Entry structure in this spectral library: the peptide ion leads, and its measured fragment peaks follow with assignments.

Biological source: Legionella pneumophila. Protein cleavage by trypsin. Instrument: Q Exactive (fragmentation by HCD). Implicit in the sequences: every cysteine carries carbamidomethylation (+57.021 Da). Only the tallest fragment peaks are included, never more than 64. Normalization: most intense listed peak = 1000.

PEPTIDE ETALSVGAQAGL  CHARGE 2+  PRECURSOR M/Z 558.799
101.07 | 409 <Q immonium>
104.05 | 66
110.07 | 216
120.08 | 704
129.07 | 310
129.10 | 208
132.10 | 667 <y1>
133.06 | 166
136.08 | 265
143.12 | 445
157.13 | 57
166.09 | 195
171.11 | 168 <y2-H2O>
173.13 | 176
175.12 | 55
182.08 | 61
185.13 | 172
187.07 | 57
187.11 | 131
187.14 | 69
189.12 | 957 <y2>
199.18 | 121
200.10 | 289
201.12 | 192
202.08 | 55
203.08 | 61
205.10 | 172
213.09 | 258 <b2-H2O>
213.16 | 102
215.14 | 180
223.11 | 118
228.13 | 131 <VGA internal>
229.12 | 69
231.10 | 60 <b2>
242.15 | 59 <y3-H2O>
254.15 | 58
257.12 | 295 <GAQ internal>
260.16 | 161 <y3>
263.14 | 243
266.11 | 64
284.12 | 299 <b3-H2O>
302.13 | 193 <b3>
302.36 | 1000
302.37 | 135
315.17 | 157 <SVGA internal>
328.16 | 214 <GAQA internal>
356.19 | 63 <VGAQ internal>
369.21 | 208
370.21 | 95 <y4-H2O>
385.18 | 57
388.22 | 68 <y4>
397.21 | 147 <b4-H2O>
425.21 | 63
452.21 | 187
466.23 | 55
484.24 | 64 <b5-H2O>
496.25 | 146
583.31 | 72 <b6-H2O>
640.33 | 153 <b7-H2O>
704.53 | 67
711.37 | 60 <b8-H2O>
739.45 | 63
801.48 | 67
854.47 | 223
Confidence in the match: almost certain